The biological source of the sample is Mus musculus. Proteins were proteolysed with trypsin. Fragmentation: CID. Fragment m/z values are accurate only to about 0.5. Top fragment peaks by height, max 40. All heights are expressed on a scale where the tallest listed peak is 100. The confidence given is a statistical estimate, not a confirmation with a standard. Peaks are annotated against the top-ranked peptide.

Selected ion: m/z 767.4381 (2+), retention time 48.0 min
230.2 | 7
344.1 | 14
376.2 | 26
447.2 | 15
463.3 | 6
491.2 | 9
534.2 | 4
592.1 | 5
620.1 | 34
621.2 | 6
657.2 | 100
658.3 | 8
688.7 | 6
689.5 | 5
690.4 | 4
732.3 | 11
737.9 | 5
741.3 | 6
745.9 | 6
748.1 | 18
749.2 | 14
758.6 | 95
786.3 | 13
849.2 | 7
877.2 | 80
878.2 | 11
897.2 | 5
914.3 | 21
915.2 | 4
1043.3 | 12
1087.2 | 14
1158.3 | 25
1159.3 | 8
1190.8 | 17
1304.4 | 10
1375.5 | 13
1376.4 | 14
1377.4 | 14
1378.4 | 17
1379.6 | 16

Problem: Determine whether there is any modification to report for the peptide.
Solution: Yes. The peptide carries the following: a TMT 6/10/11-plex tag on the N-terminus and a TMT 6/10/11-plex tag on K9.

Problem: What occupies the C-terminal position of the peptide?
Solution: Residue: lysine (K).

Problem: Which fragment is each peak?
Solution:
344.1 b1
376.2 y1
447.2 y2
463.3 a2
491.2 b2
592.1 a3
620.1 b3
621.2 b3 13C
657.2 y4
658.3 y4 13C
748.1 b4
758.6 precursor-H2O 2+
786.3 y5
849.2 a5
877.2 b5
878.2 b5 13C
897.2 y6-NH3
914.3 y6
915.2 y6 13C
1043.3 y7
1087.2 b7
1158.3 b8
1159.3 b8 13C

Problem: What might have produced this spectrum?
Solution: {"(tmt)-NFEQEPLAK(tmt)": "firm"}

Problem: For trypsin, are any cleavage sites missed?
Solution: No missed cleavages.